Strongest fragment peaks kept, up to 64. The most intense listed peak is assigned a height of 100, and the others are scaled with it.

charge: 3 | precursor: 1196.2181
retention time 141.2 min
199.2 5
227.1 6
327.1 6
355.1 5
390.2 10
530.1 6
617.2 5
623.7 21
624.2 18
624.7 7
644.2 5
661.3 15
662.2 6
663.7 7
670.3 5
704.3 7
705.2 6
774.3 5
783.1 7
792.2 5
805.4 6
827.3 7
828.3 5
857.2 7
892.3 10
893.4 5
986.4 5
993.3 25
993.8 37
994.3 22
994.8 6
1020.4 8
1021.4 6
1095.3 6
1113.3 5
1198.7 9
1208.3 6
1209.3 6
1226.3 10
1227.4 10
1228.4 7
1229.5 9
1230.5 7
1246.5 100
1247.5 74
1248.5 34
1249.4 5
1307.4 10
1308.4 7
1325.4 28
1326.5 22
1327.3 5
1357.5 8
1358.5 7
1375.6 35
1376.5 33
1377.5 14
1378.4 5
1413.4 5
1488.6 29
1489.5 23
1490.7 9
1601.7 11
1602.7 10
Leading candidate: EGSAFEDDDM[+15.9949]LVSTSASNLLLEPEQSTSNLNEK
Probability correct: 0.90
Molecular formula: C148H236N38O63S
Precursor mass error: +4.8 ppm
Intensity explained: 64%
Backbone bonds with an ion: 13 of 32
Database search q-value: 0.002
Protein's organism: Mus musculus
Neutral mass: 3585.632 Da
Residues whose order the peaks leave open: E1-M10, S13-L19, P23-E24, N29-L30, N31-K33
Marked peaks: 327.1: b4-H2O | 390.2: y3 | 617.2: y5 | 623.7: y11^2 | 704.3: y6 | 805.4: y7 | 827.3: b16-H2O^2 | 892.3: y8 | 893.4: y8 M+1 | 993.3: b19^2 | 1020.4: y9 | 1021.4: y9 M+1 | 1095.3: b10-H2O | 1113.3: b10 | 1208.3: b11-H2O | 1226.3: b11 | 1229.5: y11-NH3 | 1230.5: y11-NH3 M+1 | 1246.5: y11 | 1247.5: y11 M+1 | 1307.4: b12-H2O | 1308.4: b12-H2O M+1 | 1325.4: b12 | 1326.5: b12 M+1 | 1357.5: y12-H2O | 1375.6: y12 | 1376.5: y12 M+1 | 1488.6: y13 | 1489.5: y13 M+1 | 1601.7: y14 | 1602.7: y14 M+1

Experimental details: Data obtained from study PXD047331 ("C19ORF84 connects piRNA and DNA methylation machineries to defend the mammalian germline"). Biological source: Mus musculus. Protein digestion was performed with trypsin. The fragmentation method was HCD, and the measurements were made on Orbitrap Fusion Lumos. The fragment scans are low resolution (about ±0.5 m/z).